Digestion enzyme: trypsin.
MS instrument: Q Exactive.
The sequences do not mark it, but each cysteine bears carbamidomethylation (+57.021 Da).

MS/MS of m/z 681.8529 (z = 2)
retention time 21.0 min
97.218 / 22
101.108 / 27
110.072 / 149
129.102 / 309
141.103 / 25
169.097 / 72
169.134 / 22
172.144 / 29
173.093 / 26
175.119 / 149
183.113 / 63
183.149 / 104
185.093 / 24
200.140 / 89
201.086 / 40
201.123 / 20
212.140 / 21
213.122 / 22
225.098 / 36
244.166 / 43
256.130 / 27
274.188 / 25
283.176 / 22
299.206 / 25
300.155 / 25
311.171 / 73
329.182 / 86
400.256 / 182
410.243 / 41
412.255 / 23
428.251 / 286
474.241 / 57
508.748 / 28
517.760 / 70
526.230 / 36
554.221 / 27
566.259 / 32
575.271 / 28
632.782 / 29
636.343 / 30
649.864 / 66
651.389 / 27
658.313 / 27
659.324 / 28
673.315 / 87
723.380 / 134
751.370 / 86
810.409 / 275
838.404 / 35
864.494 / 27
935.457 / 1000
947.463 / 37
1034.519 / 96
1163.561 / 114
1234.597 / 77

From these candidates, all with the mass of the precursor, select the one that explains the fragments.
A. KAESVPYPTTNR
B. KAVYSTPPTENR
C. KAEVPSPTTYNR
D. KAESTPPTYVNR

Chosen: C (KAEVPSPTTYNR). b and y ions matched to peaks: 8 for A, 5 for B, 11 for C and 7 for D.

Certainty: near certain, 99%
Identified fragments: 101.108 (a1); 172.144 (a2); 173.093 (internal-AE-CO); 175.119 (y1); 183.113 (b2-NH3); 185.093 (internal-PS); 200.140 (b2); 201.086 (internal-AE); 300.155 (internal-AEV); 311.171 (b3-H2O); 329.182 (b3); 400.256 (a4); 410.243 (b4-H2O); 428.251 (b4); 517.760 (y9^2); 751.370 (y6); 838.404 (y7); 935.457 (y8); 1034.519 (y9); 1163.561 (y10); 1234.597 (y11)
Probable second peptide in the scan: VDDSHSSAGFSVR/2 at m/z 682.32, with 274.188 (y2); 554.221 (b5); 636.343 (y6); 723.380 (y7); 810.409 (y8); 947.463 (y9)